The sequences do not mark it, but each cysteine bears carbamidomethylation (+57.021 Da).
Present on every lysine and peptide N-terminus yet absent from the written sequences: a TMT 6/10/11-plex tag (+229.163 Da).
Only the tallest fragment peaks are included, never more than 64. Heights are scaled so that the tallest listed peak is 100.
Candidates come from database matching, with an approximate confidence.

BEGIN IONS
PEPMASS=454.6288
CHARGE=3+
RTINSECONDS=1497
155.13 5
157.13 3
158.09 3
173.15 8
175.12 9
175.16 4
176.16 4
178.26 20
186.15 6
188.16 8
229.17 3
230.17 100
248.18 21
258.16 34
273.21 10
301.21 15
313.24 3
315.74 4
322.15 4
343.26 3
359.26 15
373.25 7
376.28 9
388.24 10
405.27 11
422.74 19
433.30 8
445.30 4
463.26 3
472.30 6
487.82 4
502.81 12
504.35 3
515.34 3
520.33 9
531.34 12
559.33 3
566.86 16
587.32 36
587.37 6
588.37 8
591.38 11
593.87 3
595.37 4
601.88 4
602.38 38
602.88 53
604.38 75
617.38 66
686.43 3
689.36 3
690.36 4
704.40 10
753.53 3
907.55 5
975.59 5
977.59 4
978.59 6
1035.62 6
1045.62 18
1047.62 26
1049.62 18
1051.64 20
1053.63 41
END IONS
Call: ASKPSGK 99%
PTMs: only the fixed ones | Formula: C52[13C]12H111N12[15N]3O16 | Residues whose order the peaks leave open: none
Peak annotations: 230.17 = tag ion, 273.21 = a1, 301.21 = b1, 373.25 = b3++, 376.28 = y1, 388.24 = b2, 433.30 = y2, 487.82 = y5++, 520.33 = y3, 531.34 = y6++, 617.38 = y4

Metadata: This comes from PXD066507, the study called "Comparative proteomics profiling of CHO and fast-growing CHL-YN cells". Source organism: Cricetulus griseus. Digest: trypsin. Instrument and fragmentation method: Orbitrap Fusion Lumos, HCD.